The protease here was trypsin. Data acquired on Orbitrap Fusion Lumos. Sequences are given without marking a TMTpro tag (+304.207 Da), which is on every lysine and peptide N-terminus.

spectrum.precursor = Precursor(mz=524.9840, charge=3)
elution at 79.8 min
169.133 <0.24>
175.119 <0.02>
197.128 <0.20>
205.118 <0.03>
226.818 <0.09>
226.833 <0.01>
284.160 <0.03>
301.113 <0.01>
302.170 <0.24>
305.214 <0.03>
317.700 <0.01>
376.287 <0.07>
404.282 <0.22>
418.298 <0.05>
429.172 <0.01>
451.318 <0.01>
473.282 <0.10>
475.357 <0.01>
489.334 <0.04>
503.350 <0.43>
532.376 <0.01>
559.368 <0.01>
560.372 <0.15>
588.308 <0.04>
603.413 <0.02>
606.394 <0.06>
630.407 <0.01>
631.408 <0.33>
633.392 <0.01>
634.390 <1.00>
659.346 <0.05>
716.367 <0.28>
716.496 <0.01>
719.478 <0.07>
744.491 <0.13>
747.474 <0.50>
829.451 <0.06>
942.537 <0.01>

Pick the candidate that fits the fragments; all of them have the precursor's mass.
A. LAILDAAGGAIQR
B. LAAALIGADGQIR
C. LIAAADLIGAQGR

It's B: LAAALIGADGQIR. Match counts for b and y ions: 3 for A, 12 for B and 4 for C.

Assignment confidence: 99%
Assignments: 175.119 = y1; 301.113 = int DGQ; 305.214 = cleaved tag; 418.298 = b1; 473.282 = y4; 489.334 = b2; 532.376 = a3; 560.372 = b3; 588.308 = y5; 603.413 = a4; 631.408 = b4; 659.346 = y6; 716.367 = y7; 716.496 = a5; 744.491 = b5; 829.451 = y8; 942.537 = y9